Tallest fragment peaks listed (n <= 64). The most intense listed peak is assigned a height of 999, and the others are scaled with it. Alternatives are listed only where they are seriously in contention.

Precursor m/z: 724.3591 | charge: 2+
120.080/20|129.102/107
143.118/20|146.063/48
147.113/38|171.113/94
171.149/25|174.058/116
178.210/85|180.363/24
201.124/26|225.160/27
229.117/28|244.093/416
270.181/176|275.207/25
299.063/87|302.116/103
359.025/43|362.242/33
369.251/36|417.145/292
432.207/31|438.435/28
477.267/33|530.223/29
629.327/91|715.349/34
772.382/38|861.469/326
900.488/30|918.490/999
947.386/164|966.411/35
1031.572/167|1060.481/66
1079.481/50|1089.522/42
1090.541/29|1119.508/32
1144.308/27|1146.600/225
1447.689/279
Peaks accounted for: 129.102 is y1-H2O, 143.118 is int(IG-CO), 146.063 is a1, 147.113 is y1, 171.113 is int(IG), 174.058 is b1, 201.124 is int(SL), 229.117 is int(DI), 244.093 is int(QD), 275.207 is y2, 302.116 is b2, 362.242 is y3, 417.145 is b3, 477.267 is y4, 530.223 is b4, 629.327 is y12-NH3 2+, 715.349 is prec-H2O 2+, 861.469 is y8, 900.488 is y9-H2O, 918.490 is y9, 1031.572 is y10, 1146.600 is y11
Best candidate: (+42.01)-MQDIGPSSLDSKK
Confidence in the match: 99%
PTMs: acetylation on the N-terminus
Molecular formula: C60H102N16O23S
Mass error: +0.8 ppm
Cleavages seen: 9 of 12
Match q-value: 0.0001
Protein: RNA polymerase II-associated protein 3 (LOC113502366, A0A7E5WHS3)

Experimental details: Species listed for the study: Spodoptera frugiperda and Trichoplusia ni. Conditions of this sample: strain: High Five; material: cells; extract: tryptic peptides, high pH reversed-phase prefractionated; method: MaxQuant Andromeda peak list, HCD FTMS. The protease used was trypsin. Processing: isotope clusters collapsed and converted to charge 1; other peaks left as measured.